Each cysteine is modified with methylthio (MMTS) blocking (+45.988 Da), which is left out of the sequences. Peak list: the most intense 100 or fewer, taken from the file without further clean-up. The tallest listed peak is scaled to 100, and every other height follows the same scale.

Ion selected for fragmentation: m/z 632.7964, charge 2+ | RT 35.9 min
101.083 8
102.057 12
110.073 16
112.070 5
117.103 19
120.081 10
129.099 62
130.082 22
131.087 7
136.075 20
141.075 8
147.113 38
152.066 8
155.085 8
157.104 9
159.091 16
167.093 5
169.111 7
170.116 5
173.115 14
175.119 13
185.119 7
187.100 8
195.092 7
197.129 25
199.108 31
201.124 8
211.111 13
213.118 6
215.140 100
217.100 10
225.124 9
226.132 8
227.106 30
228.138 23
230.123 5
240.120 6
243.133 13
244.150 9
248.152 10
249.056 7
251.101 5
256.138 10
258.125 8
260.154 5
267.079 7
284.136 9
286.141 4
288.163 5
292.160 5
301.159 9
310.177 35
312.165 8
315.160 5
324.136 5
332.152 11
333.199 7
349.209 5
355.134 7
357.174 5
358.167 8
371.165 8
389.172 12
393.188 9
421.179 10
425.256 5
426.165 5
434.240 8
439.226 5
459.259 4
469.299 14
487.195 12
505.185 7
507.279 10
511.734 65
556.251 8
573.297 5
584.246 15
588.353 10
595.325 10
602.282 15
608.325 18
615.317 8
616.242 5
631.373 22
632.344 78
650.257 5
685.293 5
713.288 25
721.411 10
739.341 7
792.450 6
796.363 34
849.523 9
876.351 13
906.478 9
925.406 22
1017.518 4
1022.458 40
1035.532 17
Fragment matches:
y1	147.113
y2	310.177
y4	602.282
y5	739.341
y6	796.363
y7	925.406
y8	1022.458
y8^2	511.734
b2	243.133
b2-H2O	225.124
a1	102.057
a2	215.140
internal EGHY	487.195
internal PEGHY	584.246
internal PEGHYE	713.288
imm H	110.073
imm Y	136.075
Sequence: ELPEGHYEYK, 99%
Modified residues: none | Chemical formula: C58H81N13O19 | Mass error: +0.9 ppm | Explained intensity: 35%
Further peaks fit a co-eluting peptide: VQENALTGTTTK, 2+, precursor 631.83. Ions: y3 349.209, b3 357.174, y5 507.279, y6 608.325, y7 721.411, y8 792.450, y10 1035.532

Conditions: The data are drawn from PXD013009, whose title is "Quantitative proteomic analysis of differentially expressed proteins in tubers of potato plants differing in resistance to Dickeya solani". Sample: Solanum tuberosum. The sample: material: tuber tissue. Proteolysis: trypsin. Data were collected on Q Exactive.